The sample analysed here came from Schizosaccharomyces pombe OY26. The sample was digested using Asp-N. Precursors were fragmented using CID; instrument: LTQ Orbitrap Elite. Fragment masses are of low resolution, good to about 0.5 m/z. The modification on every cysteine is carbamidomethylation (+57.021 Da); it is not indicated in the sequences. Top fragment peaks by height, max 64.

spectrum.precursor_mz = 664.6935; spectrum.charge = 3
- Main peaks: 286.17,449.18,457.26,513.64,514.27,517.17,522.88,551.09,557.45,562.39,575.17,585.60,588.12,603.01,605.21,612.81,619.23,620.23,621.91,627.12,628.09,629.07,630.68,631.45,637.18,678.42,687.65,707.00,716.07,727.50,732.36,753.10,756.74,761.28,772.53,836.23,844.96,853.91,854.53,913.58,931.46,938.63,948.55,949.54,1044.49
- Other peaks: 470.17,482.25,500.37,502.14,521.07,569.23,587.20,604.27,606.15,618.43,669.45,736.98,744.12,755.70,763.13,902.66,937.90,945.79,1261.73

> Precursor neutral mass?
Subtract 1.00728 from the m/z and multiply the result by 3: 1991.059 Da.

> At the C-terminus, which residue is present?
That is valine (V).

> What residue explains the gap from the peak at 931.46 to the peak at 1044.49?
The difference is 113.03, which corresponds to leucine or isoleucine (L/I), residue mass 113.08.

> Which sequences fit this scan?
DATTVLSRSISELGIYPAV (0.99)

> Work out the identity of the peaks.
| m/z | ion |
|---|---|
| 286.17 | y3 |
| 449.18 | y4 |
| 562.39 | y5 |
| 619.23 | y6 |
| 732.36 | y7 |
| 948.55 | y9 |
| 753.10 | y14(2+) |
| 931.46 | b9 |
| 1044.49 | b10 |
| 522.88 | b10(2+) |
| 630.68 | b12(2+) |
| 687.65 | b13(2+) |
| 716.07 | b14(2+) |
| 772.53 | b15(2+) |
| 853.91 | b16(2+) |
| 902.66 | b17(2+) |
| 937.90 | b18(2+) |
| 470.17 | b5-H2O |
| 457.26 | b9-H2O(2+) |
| 557.45 | b11-H2O(2+) |
| 621.91 | b12-H2O(2+) |
| 678.42 | b13-H2O(2+) |
| 707.00 | b14-H2O(2+) |
| 949.54 | y9 iso1 |

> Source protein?
ATP synthase subunit beta, mitochondrial (atp2, P22068), residues 376 to 394.

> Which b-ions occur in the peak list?
b9, b10, b12, b13, b14, b15, b16, b17 and b18.

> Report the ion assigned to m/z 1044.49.
The identity of the m/z 1044.49 peak is b10: the first 10 residues (DATTVLSRSI), charge 1+.